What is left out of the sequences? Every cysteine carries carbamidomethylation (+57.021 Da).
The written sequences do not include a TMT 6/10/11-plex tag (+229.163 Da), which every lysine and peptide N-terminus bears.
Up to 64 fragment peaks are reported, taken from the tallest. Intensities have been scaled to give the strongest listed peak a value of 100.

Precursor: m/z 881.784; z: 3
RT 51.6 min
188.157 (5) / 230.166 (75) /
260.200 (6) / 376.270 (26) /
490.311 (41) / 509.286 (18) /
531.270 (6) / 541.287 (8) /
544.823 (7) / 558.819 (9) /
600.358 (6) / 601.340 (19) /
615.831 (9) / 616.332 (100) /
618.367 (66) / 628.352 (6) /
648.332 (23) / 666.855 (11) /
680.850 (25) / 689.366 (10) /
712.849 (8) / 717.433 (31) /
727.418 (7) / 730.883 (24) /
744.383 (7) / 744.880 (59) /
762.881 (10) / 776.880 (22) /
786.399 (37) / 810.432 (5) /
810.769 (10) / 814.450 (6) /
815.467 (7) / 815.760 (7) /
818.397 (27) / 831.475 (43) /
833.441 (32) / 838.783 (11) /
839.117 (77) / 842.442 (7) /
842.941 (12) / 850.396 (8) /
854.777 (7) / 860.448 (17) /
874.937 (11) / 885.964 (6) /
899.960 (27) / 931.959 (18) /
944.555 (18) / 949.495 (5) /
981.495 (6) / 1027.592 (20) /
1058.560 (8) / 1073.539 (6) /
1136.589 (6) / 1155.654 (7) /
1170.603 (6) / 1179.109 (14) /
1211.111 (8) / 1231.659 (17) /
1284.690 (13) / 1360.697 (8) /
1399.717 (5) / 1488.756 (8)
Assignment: M[+15.9949]SMKEVDEQM[+15.9949]LNVQNK
Confidence: 0.75
Next best: MSM[+15.9949]KEVDEQM[+15.9949]LNVQNK (0.25)
Measured neutral mass: 2642.330 Da
Fragment assignments, assuming the first: {"230.17": "tag ion", "376.27": "y1", "490.31": "y2", "531.27": "b3-CH4SO", "541.29": "b5^2", "600.36": "y3-H2O", "601.34": "y3-NH3", "618.37": "y3", "648.33": "b7^2", "712.85": "b8^2", "717.43": "y4", "776.88": "b9^2", "814.45": "y5-NH3", "831.48": "y5", "850.40": "b10^2", "860.45": "prec-CH4SO^3", "944.56": "y6", "1027.59": "y7-CH4SO", "1155.65": "y8-CH4SO", "1231.66": "b7-CH4SO", "1284.69": "y9-CH4SO", "1360.70": "b8-CH4SO", "1399.72": "y10-CH4SO", "1488.76": "b9-CH4SO"}

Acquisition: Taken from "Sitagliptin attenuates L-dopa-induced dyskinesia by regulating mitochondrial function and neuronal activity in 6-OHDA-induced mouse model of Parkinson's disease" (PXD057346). Source species: Mus musculus. The study tests whether sitagliptin, an antidiabetic drug, reduces L-dopa-induced dyskinesia in a mouse model of Parkinson's disease made by unilateral 6-OHDA lesion. Lesioned mice received L-dopa with vehicle or with sitagliptin for 11 days, and striatal proteomes were compared by TMT 11-plex labelling with high-pH fractionation. Sample conditions: run type: fraction series; material: striatum; mixed conditions: vehicle + L-dopa and sitagliptin + L-dopa; fraction: fraction 01. The protease here was trypsin. Instrument: Orbitrap Exploris 240; fragmentation: HCD.